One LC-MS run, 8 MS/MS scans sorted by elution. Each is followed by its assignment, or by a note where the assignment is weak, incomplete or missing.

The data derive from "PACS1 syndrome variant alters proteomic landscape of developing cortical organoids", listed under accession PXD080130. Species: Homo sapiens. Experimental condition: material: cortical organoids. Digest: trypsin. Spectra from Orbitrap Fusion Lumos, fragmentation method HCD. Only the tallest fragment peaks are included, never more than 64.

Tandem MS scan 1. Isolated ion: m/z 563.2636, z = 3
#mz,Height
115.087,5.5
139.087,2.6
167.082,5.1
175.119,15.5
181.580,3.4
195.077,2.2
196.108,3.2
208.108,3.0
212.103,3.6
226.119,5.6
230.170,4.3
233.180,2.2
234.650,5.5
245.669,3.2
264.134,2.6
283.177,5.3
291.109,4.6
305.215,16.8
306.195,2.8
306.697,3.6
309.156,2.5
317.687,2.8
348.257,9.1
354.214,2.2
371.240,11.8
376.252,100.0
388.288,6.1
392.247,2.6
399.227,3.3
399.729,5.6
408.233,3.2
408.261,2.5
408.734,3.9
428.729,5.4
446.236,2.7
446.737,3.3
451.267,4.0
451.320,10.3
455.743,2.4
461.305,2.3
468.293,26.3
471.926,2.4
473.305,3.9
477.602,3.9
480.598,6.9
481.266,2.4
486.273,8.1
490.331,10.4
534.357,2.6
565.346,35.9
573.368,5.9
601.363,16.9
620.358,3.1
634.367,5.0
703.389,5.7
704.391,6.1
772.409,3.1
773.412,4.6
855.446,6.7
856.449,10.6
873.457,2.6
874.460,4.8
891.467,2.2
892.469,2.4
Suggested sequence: (tmtpro)-APQTS(ph)SS(ph)PPPVR (prob. 0.40) or (tmtpro)-APQTSS(ph)S(ph)PPPVR (prob. 0.35) or (tmtpro)-APQT(ph)SSS(ph)PPPVR (prob. 0.20)
Same sequence; the site is what is uncertain.
Taxon: Homo sapiens
Measured neutral mass: 1686.769 Da
Peak identities for the first candidate:
  175.12 y1
  226.12 int(PQ)
  234.65 y4 2+
  283.18 y5 2+
  305.22 tag ion
  317.69 y6-H3PO4 2+
  348.26 a1
  354.21 y3-NH3
  371.24 y3
  376.25 b1
  451.27 y4-NH3
  468.29 y4
  473.31 b2
  565.35 y5
  573.37 a3
  601.36 b3
  634.37 y6-H3PO4

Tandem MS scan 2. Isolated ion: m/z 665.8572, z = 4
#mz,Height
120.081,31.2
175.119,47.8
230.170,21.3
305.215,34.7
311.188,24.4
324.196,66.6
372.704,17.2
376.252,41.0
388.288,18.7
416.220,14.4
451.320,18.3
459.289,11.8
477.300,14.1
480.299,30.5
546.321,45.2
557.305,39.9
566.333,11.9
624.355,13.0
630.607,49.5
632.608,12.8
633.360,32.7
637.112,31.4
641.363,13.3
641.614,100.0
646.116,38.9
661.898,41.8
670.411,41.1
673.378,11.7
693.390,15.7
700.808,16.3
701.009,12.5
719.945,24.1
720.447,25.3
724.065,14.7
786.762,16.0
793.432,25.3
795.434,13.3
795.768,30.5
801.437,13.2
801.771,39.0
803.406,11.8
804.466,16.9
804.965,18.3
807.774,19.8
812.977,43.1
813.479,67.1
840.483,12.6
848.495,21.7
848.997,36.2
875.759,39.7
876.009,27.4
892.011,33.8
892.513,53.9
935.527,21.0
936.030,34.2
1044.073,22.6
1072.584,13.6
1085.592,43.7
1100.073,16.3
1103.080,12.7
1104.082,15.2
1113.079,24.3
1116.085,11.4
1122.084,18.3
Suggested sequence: (tmtpro)-ATS(ph)FSSAGEVPK(tmtpro)PRPPSTR (prob. 0.90)
Monoisotopic mass: 2659.3980 Da
Intensity explained: 47%
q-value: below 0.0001
Taxon: Homo sapiens
Measured neutral mass: 2659.400 Da
Peak identities:
  120.08 imm(F)
  175.12 y1
  305.22 tag ion
  376.25 b1
  459.29 b2-H2O
  477.30 b2
  480.30 y10 3+
  546.32 b3-H3PO4
  557.31 y5
  641.36 parent-H3PO4 4+
  661.90 y9-NH3 2+
  670.41 y9 2+
  693.39 b4-H3PO4
  719.95 y10 2+
  720.45 y10 2+ isotope
  793.43 y7-NH3
  804.47 y12-NH3 2+
  804.97 y12-NH3 2+ isotope
  812.98 y12 2+
  813.48 y12 2+ isotope
  848.50 y13 2+
  849.00 y13 2+ isotope
  892.01 y14 2+
  892.51 y14 2+ isotope
  935.53 y15 2+
  936.03 y15 2+ isotope

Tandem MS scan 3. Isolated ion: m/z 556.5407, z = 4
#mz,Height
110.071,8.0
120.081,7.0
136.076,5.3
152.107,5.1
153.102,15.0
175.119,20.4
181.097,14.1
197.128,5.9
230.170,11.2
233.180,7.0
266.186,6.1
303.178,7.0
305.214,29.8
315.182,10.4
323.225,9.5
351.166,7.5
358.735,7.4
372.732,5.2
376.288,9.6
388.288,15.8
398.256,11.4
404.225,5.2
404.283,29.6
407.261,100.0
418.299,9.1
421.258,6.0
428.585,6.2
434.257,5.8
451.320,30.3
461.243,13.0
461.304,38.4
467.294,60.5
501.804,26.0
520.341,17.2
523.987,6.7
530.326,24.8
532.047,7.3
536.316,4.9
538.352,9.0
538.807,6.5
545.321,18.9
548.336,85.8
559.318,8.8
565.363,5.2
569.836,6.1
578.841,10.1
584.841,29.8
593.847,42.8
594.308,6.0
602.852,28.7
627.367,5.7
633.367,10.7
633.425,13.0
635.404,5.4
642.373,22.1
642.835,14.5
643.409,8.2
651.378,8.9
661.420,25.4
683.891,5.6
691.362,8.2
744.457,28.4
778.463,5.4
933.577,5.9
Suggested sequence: (tmtpro)-VGSLT(ph)PPSS(ph)PK(tmtpro)TQR (prob. 0.98)
Monoisotopic mass: 2222.1358 Da
Intensity explained: 55%
Taxon: Homo sapiens
Measured neutral mass: 2222.134 Da
Peak identities:
  175.12 y1
  303.18 y2
  305.21 tag ion
  376.29 a1
  404.23 y3
  404.28 b1
  461.24 y9 3+
  461.30 b2
  467.29 y5 2+
  501.80 y6-H3PO4 2+
  520.34 a3
  530.33 b3-H2O
  532.05 parent-H3PO4 4+
  545.32 y7-H3PO4 2+
  548.34 b3
  593.85 y8-H3PO4 2+
  594.31 y7 2+
  633.43 a4
  642.37 y9-H3PO4 2+
  642.84 y8 2+
  643.41 b4-H2O
  661.42 b4
  691.36 y9 2+
  744.46 b5-H3PO4
  933.58 y5

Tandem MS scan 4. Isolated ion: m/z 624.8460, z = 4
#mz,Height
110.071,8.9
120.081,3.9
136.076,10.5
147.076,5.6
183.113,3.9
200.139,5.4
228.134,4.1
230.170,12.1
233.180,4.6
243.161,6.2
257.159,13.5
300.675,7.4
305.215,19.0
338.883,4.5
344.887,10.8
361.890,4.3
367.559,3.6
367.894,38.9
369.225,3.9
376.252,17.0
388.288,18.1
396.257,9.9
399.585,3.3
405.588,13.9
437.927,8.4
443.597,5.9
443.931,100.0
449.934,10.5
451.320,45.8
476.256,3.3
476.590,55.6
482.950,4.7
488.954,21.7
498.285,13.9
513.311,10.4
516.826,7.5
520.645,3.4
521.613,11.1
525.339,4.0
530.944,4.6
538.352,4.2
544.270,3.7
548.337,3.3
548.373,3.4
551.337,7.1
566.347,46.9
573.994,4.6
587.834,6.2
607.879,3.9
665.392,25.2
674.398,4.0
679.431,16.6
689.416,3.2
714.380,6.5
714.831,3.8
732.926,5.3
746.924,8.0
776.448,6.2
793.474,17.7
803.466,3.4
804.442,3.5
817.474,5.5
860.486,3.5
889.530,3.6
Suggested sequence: (tmtpro)-AHSK(tmtpro)S(ph)LDYLNLDK(tmtpro) (prob. 0.90) or (tmtpro)-AHS(ph)K(tmtpro)SLDYLNLDK(tmtpro) (prob. 0.05)
Same sequence; the site is what is uncertain.
Monoisotopic mass: 2495.3607 Da
Intensity explained: 50%
Taxon: Homo sapiens
Measured neutral mass: 2495.355 Da
Peak identities for the first candidate:
  110.07 imm(H)
  136.08 imm(Y)
  200.14 int(LN-CO)
  228.13 int(LN)
  257.16 b2 2+
  300.68 b3 2+
  305.22 tag ion
  344.89 b4 3+
  376.25 b1
  451.32 y1
  476.59 b7 3+
  513.31 b2
  516.83 b4 2+
  530.94 b8 3+
  548.34 y2-H2O
  551.34 b5-H3PO4 2+
  566.35 y2
  607.88 b6-H3PO4 2+
  665.39 b7-H3PO4 2+
  679.43 y3
  714.38 b7 2+
  746.92 b8-H3PO4 2+
  776.45 y4-NH3
  793.47 y4
  803.47 b9-H3PO4 2+
  860.49 b10-H3PO4 2+
  889.53 y5-NH3

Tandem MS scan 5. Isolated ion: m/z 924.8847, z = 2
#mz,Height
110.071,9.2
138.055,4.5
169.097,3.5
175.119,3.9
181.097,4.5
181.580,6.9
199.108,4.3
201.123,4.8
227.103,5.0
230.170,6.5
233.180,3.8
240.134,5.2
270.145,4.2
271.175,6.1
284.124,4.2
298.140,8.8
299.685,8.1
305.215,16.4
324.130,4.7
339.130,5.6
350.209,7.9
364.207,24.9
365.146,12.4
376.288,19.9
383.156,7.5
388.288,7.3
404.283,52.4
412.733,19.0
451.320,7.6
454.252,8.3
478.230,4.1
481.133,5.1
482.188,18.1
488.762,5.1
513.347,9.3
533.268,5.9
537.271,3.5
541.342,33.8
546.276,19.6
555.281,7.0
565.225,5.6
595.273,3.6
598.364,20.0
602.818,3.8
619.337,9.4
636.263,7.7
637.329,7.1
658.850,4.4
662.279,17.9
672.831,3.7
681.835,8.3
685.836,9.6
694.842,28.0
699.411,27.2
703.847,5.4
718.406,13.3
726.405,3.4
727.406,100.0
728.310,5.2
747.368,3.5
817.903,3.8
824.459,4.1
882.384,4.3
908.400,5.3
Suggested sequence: (tmtpro)-VHGEPT(ph)SDLS(ph)DID (prob. 0.65) or (tmtpro)-VHGEPTS(ph)DLS(ph)DID (prob. 0.25) or (tmtpro)-VHGEPT(ph)S(ph)DLSDID (prob. 0.05)
Same sequence; the site is what is uncertain.
Taxon: Homo sapiens
Measured neutral mass: 1847.755 Da
Peak identities for the first candidate:
  110.07 imm(H)
  284.12 int(GEP)
  305.22 tag ion
  324.13 int(HGE)
  376.29 a1
  404.28 b1
  454.25 b6-H3PO4 2+
  481.13 int(PT(ph)SD)
  513.35 a2
  541.34 b2
  555.28 b8-H3PO4 2+
  598.36 b3
  699.41 a4
  727.41 b4
  824.46 b5

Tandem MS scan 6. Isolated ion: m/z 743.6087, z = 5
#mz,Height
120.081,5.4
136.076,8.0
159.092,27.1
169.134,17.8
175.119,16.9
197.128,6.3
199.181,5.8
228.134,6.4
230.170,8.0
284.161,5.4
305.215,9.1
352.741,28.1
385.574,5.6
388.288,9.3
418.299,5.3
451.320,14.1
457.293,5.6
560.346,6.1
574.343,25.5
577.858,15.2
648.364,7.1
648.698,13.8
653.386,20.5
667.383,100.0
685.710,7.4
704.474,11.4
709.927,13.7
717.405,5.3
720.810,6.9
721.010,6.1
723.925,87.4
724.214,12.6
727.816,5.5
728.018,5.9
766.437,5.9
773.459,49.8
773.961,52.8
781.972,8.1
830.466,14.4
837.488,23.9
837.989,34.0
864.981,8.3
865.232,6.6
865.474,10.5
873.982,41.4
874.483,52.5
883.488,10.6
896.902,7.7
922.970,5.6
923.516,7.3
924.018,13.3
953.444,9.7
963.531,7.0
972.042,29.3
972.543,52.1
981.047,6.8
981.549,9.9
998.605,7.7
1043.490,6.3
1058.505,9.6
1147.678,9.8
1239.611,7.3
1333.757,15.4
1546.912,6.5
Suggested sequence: (tmtpro)-LIRPEYAWIVQPVSGAVYDRPGAS(ph)PK(tmtpro)R (prob. 0.99)
Monoisotopic mass: 3713.0104 Da
Intensity explained: 74%
Taxon: Homo sapiens
Measured neutral mass: 3713.007 Da
Peak identities:
  136.08 imm(Y)
  159.09 imm(W)
  169.13 int(PV-CO)
  175.12 y1
  197.13 int(PV)
  228.13 int(VQ)
  284.16 int(PVS)
  305.22 tag ion
  352.74 y3 2+
  418.30 b1
  457.29 b5 2+
  574.34 b7 2+
  577.86 y8-H3PO4 2+
  667.38 b8 2+
  704.47 y3
  723.93 b9 2+
  766.44 y11-H3PO4 2+
  773.46 b10 2+
  773.96 b10 2+ isotope
  830.47 y13-H3PO4 2+
  837.49 b11 2+
  837.99 b11 2+ isotope
  873.98 y14-H3PO4 2+
  874.48 y14-H3PO4 2+ isotope
  922.97 y14 2+
  923.52 y15-H3PO4 2+
  924.02 y15-H3PO4 2+ isotope
  972.04 y16-H3PO4 2+
  972.54 y16-H3PO4 2+ isotope
  998.61 y7-H3PO4
  1147.68 b7
  1333.76 b8

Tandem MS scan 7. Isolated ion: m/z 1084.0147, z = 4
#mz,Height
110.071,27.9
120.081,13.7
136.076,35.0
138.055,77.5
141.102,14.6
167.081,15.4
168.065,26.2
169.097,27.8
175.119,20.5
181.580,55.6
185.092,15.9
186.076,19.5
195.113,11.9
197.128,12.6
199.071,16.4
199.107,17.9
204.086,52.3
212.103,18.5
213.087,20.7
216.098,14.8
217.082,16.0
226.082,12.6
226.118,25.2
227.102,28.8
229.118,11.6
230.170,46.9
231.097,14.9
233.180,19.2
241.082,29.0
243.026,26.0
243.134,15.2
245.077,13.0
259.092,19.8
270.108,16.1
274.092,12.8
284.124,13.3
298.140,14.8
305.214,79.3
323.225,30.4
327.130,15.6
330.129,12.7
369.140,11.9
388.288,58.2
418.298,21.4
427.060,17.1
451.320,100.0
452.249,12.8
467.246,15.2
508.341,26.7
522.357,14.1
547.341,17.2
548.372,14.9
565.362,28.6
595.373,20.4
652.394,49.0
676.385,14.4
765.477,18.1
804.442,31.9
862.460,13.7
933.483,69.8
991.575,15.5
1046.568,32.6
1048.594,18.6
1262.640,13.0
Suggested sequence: (tmtpro)-IEEQELSENTS(ph)LPAEEANGSLSEEEANGPELGSGK(tmtpro) (prob. 0.30) or (tmtpro)-IEEQELSENT(ph)SLPAEEANGSLSEEEANGPELGSGK(tmtpro) (prob. 0.25) or (tmtpro)-IEEQELSENTSLPAEEANGS(ph)LSEEEANGPELGSGK(tmtpro) (prob. 0.15) or (tmtpro)-IEEQELSENTSLPAEEANGSLS(ph)EEEANGPELGSGK(tmtpro) (prob. 0.15)
Same sequence; the site is what is uncertain.
Taxon: Homo sapiens
Measured neutral mass: 4332.030 Da
Peak identities for the first candidate:
  284.12 int(GPE)
  298.14 int(PAE)
  305.21 tag ion
  330.13 int(AEE)
  418.30 b1
  451.32 y1
  508.34 y2
  547.34 b2
  595.37 y3
  652.39 y4
  676.39 b3
  765.48 y5
  804.44 b4
  933.48 b5
  991.58 y7
  1046.57 b6
  1048.59 y8
  1262.64 b8

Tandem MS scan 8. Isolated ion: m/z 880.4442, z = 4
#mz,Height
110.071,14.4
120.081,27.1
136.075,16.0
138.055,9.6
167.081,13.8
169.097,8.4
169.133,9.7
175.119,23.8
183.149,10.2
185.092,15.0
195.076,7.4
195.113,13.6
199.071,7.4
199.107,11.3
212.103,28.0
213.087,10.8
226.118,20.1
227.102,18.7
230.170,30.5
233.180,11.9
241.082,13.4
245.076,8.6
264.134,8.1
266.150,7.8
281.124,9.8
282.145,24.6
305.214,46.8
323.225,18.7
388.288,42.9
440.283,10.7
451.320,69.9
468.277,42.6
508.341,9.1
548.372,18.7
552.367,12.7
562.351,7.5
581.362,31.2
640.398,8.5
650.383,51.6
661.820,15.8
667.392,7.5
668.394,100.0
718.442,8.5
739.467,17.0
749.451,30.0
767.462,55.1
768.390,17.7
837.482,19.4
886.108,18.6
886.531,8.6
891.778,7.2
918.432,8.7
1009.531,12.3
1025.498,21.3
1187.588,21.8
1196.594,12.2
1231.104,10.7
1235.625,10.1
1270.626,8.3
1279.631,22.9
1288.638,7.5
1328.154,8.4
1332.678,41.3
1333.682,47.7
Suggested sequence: (tmtpro)-YLSVPPS(ph)PNISTSESRSPPEGDTTLFLSR (prob. 0.60) or (tmtpro)-YLSVPPSPNISTSESRS(ph)PPEGDTTLFLSR (prob. 0.15)
Same sequence; the site is what is uncertain.
Measured neutral mass: 3517.748 Da
Peak identities for the first candidate:
  120.08 imm(F)
  136.08 imm(Y)
  167.08 int(SP-H2O)
  175.12 y1
  185.09 int(SP)
  195.11 int(PP)
  199.11 int(PE-CO)
  212.10 int(PN)
  227.10 int(PE)
  264.13 int(SPP-H2O)
  282.15 int(SPP)
  305.21 tag ion
  440.28 a1
  468.28 b1
  581.36 b2
  640.40 a3
  650.38 b3-H2O
  668.39 b3
  739.47 a4
  749.45 b4-H2O
  767.46 b4
  837.48 y7
  1009.53 y9
  1025.50 y19-NH3 2+
  1187.59 y22-NH3 2+
  1235.63 y11
  1332.68 y12
  1333.68 y12 isotope